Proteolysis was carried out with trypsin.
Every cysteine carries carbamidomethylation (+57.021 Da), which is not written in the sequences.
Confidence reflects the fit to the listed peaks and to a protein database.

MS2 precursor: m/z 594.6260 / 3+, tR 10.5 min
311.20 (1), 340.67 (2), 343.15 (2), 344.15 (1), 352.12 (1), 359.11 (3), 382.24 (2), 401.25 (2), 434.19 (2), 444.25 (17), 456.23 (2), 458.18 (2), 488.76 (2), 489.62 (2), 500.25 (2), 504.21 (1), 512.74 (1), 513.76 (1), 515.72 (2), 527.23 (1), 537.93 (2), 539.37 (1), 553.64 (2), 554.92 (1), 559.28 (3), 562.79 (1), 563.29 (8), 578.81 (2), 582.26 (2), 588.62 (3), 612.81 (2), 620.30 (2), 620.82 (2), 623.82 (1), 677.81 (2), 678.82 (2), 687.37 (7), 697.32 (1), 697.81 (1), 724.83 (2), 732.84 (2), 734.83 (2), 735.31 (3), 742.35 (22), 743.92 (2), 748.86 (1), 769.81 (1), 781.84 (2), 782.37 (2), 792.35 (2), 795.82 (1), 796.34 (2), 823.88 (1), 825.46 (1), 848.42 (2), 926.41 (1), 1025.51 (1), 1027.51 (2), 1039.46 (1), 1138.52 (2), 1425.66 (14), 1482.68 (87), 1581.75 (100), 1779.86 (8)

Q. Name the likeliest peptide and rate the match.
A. SIVGADDVNSHKDPATR
Probability correct: 99%

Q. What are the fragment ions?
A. 1581.75 is y15, 1482.68 is y14, 444.25 is y4, 1425.66 is y13, 687.37 is y6, 588.62 is p-H2O^3+, 559.28 is y5, 359.11 is internal GADD, 620.30 is y11^2+, 456.23 is y8^2+, 677.81 is y12^2+, 782.37 is y15-H2O^2+, 732.84 is y14-H2O^2+, 1025.51 is y9, 562.79 is y10^2+